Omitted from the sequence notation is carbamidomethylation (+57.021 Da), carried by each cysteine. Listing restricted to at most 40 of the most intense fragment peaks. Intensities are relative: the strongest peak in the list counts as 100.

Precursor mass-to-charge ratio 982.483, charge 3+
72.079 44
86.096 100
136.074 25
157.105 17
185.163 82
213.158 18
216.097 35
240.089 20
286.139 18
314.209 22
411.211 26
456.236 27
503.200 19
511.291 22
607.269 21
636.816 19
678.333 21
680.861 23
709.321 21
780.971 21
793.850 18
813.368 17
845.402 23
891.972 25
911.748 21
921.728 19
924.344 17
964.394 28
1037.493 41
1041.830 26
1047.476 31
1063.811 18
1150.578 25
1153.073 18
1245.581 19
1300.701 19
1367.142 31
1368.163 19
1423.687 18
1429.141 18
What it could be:
1) VIENANVIMATYEDPLLGDVMVYPEK and a sodium ion in place of a proton (+21.982 Da), position not fixed by the fragments (prob. 40%)
Observed mass: 2944.427 Da
Ions assigned: imm V at 72.079 | imm L/I at 86.096 | imm Y at 136.074 | a2 at 185.163 | b2 at 213.158 | LGD internal at 286.139 | a3 at 314.209 | y12++ at 680.861 | y9 at 1037.493 | y10 at 1150.578 | y20++ at 1153.073 | y22++ at 1245.581 | y24++ at 1367.142 | y25++ at 1423.687

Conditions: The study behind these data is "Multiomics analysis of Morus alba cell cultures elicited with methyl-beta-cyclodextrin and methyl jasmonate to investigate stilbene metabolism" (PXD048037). Sampled organism(s): Morus alba. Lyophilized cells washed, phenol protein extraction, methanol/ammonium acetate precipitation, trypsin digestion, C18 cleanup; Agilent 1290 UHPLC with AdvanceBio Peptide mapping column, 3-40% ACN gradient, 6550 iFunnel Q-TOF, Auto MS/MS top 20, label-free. The sample: material: suspension culture cells; extract: total protein, phenol extraction, tryptic digest. Enzymatic digestion was performed using trypsin. MS instrument: 6550 iFunnel Q-TOF LC/MS | fragmentation: CID.